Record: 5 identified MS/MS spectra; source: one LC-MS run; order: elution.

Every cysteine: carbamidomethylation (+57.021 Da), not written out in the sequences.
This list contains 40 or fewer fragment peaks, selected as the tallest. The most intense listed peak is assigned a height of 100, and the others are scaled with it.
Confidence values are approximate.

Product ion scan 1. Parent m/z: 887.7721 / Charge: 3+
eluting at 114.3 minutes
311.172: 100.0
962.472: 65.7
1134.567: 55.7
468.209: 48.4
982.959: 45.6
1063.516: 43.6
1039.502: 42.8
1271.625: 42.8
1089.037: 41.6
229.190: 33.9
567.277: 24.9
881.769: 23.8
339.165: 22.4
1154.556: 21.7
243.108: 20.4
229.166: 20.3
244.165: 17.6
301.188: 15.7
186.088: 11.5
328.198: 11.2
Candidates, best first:
#1 QGGIEVITNDYSLHATPACVSFGPK: 90%
Peak labels: y9 (962.472), y11 (1134.567), b5-NH3 (468.209), y18++ (982.959), y10 (1063.516), y19++ (1039.502), y12 (1271.625), y20++ (1089.037), b6-NH3 (567.277), precursor-H2O+++ (881.769), b4-NH3 (339.165), b3 (243.108), y2 (244.165), y3 (301.188), b2 (186.088)

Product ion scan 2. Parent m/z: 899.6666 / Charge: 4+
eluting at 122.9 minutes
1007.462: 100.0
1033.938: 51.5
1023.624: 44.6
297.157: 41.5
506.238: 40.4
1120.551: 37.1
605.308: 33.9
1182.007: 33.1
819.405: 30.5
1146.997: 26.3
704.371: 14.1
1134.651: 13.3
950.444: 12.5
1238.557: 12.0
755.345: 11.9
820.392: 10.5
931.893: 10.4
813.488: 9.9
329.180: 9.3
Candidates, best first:
#1 AIGDCGFEHPSEVQHECIPQAILGMDVVCQAK: 90%
Peak labels: y9 (1007.462), b18++ (1033.938), int PQA (297.157), y4 (506.238), y10 (1120.551), y5 (605.308), b21++ (1182.007), y7 (819.405), y6 (704.371), y8 (950.444), b22++ (1238.557), y3-NH3 (329.180)

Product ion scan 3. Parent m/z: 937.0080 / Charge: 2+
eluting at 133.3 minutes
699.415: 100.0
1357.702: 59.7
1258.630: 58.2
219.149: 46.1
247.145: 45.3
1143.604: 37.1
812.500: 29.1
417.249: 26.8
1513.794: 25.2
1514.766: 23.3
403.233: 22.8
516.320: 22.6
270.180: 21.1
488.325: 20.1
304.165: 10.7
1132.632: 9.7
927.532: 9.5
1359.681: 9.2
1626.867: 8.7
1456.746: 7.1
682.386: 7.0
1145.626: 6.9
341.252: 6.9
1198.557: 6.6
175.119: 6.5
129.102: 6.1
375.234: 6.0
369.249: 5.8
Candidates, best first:
#1 FVIGVVDSEDIPLNLSR: 99%
Peak labels: y6 (699.415), y12 (1357.702), y11 (1258.630), a2 (219.149), b2 (247.145), y10 (1143.604), y7 (812.500), b4 (417.249), y14 (1513.794), b5 (516.320), int VIG (270.180), a5 (488.325), y8 (927.532), y15 (1626.867), y13 (1456.746), y6-NH3 (682.386), y1 (175.119), y3 (375.234), int VIGV (369.249)

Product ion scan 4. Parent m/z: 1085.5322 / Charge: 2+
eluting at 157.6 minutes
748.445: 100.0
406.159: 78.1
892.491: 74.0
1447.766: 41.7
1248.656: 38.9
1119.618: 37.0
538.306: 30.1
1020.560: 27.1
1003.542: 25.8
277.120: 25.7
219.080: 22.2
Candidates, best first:
#1 SMFEEVAQEVQGSPIFLMK: 90%
Peak labels: y6 (748.445), int FEE (406.159), y8 (892.491), y13 (1447.766), y11 (1248.656), y10 (1119.618), y4 (538.306), y9 (1020.560), y9-NH3 (1003.542), int FE (277.120), b2 (219.080)

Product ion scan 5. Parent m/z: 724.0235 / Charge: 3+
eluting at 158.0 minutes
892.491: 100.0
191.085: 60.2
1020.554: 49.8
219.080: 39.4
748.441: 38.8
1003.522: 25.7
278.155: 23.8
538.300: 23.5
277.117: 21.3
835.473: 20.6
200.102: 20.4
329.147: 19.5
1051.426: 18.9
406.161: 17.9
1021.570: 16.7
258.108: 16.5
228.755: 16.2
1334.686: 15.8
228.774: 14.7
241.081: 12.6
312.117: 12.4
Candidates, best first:
#1 SMFEEVAQEVQGSPIFLMK: 90%
Peak labels: y8 (892.491), a2 (191.085), y9 (1020.554), b2 (219.080), y6 (748.441), y9-NH3 (1003.522), y2 (278.155), y4 (538.300), int FE (277.117), y7 (835.473), int AQ (200.102), int AQE (329.147), b9 (1051.426), int FEE (406.161), int QE (258.108)

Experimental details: Sample source (organism): Caenorhabditis elegans. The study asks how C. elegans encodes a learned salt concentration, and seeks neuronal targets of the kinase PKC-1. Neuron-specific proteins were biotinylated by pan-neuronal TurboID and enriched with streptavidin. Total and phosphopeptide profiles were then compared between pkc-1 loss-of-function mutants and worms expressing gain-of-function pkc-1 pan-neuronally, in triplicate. Sample conditions: material: whole animals, neuronal proteins labelled by TurboID; genotype: pkc-1(nj3) loss of function; pan-neuronal TurboID; time: young adult; extract: streptavidin-enriched proteins, total peptides. The sample was digested using trypsin. Instrument = Q Exactive HF; fragmentation = HCD.